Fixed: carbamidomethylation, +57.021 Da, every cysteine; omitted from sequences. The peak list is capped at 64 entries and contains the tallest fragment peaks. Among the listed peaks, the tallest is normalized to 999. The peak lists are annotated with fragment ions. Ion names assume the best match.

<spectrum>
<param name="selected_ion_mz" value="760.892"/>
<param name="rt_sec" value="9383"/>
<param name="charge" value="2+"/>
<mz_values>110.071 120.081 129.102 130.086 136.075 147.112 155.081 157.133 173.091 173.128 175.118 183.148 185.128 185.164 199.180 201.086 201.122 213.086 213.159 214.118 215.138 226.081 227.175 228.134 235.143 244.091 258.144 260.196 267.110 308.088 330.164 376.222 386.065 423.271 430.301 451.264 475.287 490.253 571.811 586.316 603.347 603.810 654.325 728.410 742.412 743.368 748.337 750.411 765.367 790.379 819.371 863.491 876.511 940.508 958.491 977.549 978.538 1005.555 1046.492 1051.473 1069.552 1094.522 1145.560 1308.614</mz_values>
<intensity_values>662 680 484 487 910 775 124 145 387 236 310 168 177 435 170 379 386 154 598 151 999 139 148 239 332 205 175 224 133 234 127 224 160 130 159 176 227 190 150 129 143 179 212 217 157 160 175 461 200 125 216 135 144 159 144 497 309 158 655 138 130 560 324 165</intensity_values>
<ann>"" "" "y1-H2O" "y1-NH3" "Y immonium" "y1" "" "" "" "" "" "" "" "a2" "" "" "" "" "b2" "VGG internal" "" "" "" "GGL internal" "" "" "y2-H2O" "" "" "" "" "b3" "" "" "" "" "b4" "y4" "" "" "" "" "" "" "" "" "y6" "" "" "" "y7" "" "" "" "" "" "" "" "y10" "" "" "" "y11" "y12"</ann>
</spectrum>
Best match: VLYVGGLAEEVDEK
Chance of being right: 90%
Alternatives: none found
Modified residues: none | Chemical formula: C68H109N15O24 | Calculated monoisotopic mass: 1519.7770 Da | Matched intensity: 36% | Bond coverage: 7 of 13 | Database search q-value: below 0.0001 | Taxon: Danio rerio | Measured neutral mass: 1519.769 Da
Apparently also in the isolation window: LSLHEYM(+15.99)SIGLLK (2+), giving b2 (201.122) | y2 (260.196) | y4 (430.301) | b4 (451.264) | b6 (743.368) | y8 (940.508) | y9 (1069.552)

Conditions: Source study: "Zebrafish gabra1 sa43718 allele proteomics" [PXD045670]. Sample organism: Danio rerio. For digestion, trypsin was used. Instrument: Q Exactive.